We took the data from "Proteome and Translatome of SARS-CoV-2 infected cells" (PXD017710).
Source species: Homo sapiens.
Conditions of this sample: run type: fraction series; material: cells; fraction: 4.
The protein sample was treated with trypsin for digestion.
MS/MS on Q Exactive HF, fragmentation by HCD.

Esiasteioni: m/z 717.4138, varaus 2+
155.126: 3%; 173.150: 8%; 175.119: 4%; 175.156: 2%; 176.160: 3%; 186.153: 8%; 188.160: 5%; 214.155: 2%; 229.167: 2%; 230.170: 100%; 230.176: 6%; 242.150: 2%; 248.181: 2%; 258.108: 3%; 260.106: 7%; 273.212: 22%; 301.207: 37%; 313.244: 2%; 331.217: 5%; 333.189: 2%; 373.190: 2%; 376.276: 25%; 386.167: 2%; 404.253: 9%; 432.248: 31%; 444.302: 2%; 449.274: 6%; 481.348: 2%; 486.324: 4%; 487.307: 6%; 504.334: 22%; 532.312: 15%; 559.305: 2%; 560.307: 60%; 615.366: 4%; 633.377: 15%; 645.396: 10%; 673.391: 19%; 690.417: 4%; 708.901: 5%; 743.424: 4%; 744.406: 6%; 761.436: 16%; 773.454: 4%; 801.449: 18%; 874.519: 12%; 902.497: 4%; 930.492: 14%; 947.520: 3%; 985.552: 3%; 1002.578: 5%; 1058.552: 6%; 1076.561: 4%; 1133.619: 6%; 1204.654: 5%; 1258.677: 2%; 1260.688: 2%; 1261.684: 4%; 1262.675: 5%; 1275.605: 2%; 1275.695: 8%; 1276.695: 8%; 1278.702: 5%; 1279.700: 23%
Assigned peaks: 376.276 (y1) | 504.334 (y2) | 633.377 (y3) | 761.436 (y4) | 874.519 (y5) | 1002.578 (y6) | 1133.619 (y7) | 301.207 (b1) | 432.248 (b2) | 560.307 (b3) | 673.391 (b4) | 801.449 (b5) | 930.492 (b6) | 1058.552 (b7) | 486.324 (y2-H2O) | 487.307 (y2-NH3) | 615.366 (y3-H2O) | 743.424 (y4-H2O) | 744.406 (y4-NH3) | 985.552 (y6-NH3) | 273.212 (a1) | 404.253 (a2) | 532.312 (a3) | 645.396 (a4) | 773.454 (a5) | 902.497 (a6) | 708.901 (precursor-NH3²⁺) | 214.155 (QI-CO internal) | 242.150 (QI internal) | 258.108 (QE internal) | 260.106 (MQ internal) | 373.190 (MQI internal) | 386.167 (QEQ internal) | 230.170 (cleaved tag)
Sequence: [+229.1629]-AMQIQEQK[+229.1629] 0.99
Mods: a TMT 6/10/11-plex tag on the N-terminus and a TMT 6/10/11-plex tag on K8
Precursor mass error: +1.2 ppm
Matched intensity: 78%
Backbone bonds with an ion: 7 of 7
Source protein: Structural maintenance of chromosomes protein 4 (SMC4, Q9NTJ3)
Position in protein: 790-797
Protein's organism: Homo sapiens
Residues whose order the peaks leave open: none